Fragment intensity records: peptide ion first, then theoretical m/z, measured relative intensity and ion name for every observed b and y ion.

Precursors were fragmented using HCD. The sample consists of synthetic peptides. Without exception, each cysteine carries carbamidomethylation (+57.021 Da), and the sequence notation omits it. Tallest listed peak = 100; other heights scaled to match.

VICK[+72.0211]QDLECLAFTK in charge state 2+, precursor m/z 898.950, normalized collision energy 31
147.113 100 y1
213.160 58 b2
248.160 62 y2
395.229 48 y3
466.266 63 y4
579.350 8 y5
612.800 8 y10++
775.373 13 b12++
792.873 8 y12++
825.897 13 b13++
849.415 10 y13++
981.507 15 y8
1096.534 9 y9
1218.549 24 b9
1331.633 4 b10
1584.740 2 y12
1650.787 5 b13

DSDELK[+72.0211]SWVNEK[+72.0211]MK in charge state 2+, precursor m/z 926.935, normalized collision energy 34
147.113 86 y1
203.066 14 b2
318.093 23 b3
447.136 41 b4
478.269 35 y3
560.220 41 b5
607.312 16 y4
721.355 61 y5
820.423 52 y6
847.368 13 b7
1006.503 43 y7
1093.535 100 y8
1293.651 45 y9

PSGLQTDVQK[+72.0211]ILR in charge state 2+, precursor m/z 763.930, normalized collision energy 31
175.119 100 y1
185.092 35 b2
242.114 62 b3
288.203 28 y2
355.198 36 b4
401.287 17 y3
483.256 15 b5
584.304 2 b6
601.403 14 y4
699.331 15 b7
729.462 34 y5
828.530 28 y6
943.557 51 y7
1044.605 77 y8
1172.663 84 y9
1342.769 42 y11
1352.742 2 b12
1429.801 52 y12

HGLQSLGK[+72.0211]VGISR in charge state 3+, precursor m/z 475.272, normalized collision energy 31
175.119 14 y1
195.088 6 b2
218.619 2 b4++
262.151 15 y2
266.166 5 y5++
308.172 8 b3
318.677 1 b6++
366.224 2 y6++
375.235 10 y3
394.735 1 y7++
432.257 100 y4
436.230 13 b4
447.246 4 b8++
451.277 3 y8++
496.780 1 b9++
523.262 24 b5
531.325 58 y5
558.822 1 y10++
625.349 2 b12++
636.346 10 b6
693.368 11 b7
731.441 9 y6
788.462 33 y7
893.484 17 b8
901.547 1 y8
988.579 1 y9
992.552 1 b9
1049.574 1 b10

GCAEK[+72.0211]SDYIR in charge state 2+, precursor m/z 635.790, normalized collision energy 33
175.119 22 y1
288.203 9 y2
289.096 3 b3
418.139 3 b4
427.224 5 y6++
451.266 28 y3
491.746 1 y7++
527.264 2 y8++
566.293 15 y4
618.255 1 b5
653.325 70 y5
853.441 68 y6
982.484 61 y7
1053.521 100 y8